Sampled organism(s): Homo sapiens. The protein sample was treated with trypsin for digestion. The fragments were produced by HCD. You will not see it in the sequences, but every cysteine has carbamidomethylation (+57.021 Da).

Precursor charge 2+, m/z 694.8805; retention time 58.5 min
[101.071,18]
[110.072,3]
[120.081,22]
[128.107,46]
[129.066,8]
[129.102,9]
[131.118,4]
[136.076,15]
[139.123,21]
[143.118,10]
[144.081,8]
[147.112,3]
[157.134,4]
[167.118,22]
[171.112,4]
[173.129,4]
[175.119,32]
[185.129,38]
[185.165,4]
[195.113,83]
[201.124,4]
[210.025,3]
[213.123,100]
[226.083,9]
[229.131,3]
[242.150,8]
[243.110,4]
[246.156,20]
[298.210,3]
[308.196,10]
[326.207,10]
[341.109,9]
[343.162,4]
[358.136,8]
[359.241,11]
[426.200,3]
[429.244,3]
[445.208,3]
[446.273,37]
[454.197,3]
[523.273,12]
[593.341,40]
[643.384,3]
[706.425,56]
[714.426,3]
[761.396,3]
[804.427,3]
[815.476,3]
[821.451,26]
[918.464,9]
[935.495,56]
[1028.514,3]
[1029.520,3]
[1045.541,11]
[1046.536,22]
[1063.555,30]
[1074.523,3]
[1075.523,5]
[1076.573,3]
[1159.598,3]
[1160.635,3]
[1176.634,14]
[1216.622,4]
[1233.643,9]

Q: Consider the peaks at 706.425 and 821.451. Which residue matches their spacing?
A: The interval measures 115.026 and matches aspartate (D), residue mass 115.027.

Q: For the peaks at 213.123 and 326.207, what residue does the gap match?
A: The two peaks differ by 113.084; this matches leucine or isoleucine (L/I), residue mass 113.084.

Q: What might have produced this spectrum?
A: (+42.01)-LGLQNDLFSLAR
Assignment confidence: 0.99

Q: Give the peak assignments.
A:
- 101.071: imm. Q
- 120.081: imm. F
- 128.107: a1
- 143.118: int(GL-CO)
- 171.112: int(GL)
- 173.129: int(SL-CO)
- 175.119: y1
- 185.129: a2
- 195.113: b2-H2O
- 201.124: int(SL)
- 213.123: b2
- 229.131: y2-NH3
- 242.150: int(LQ)
- 243.110: int(QN)
- 246.156: y2
- 298.210: a3
- 308.196: b3-H2O
- 326.207: b3
- 343.162: int(NDL)
- 358.136: int(QND)
- 359.241: y3
- 429.244: y4-NH3
- 446.273: y4
- 523.273: y9-H2O^2
- 593.341: y5
- 706.425: y6
- 804.427: y7-NH3
- 821.451: y7
- 918.464: y8-NH3
- 935.495: y8
- 1045.541: y9-H2O
- 1046.536: y9-NH3
- 1063.555: y9
- 1176.634: y10
- 1216.622: y11-NH3

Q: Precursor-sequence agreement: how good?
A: From the calculated m/z, 694.8803, an error of +0.3 ppm follows.

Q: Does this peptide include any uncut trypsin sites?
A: Zero.

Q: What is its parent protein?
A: Puromycin-sensitive aminopeptidase (NPEPPS, P55786), residues 616 to 627.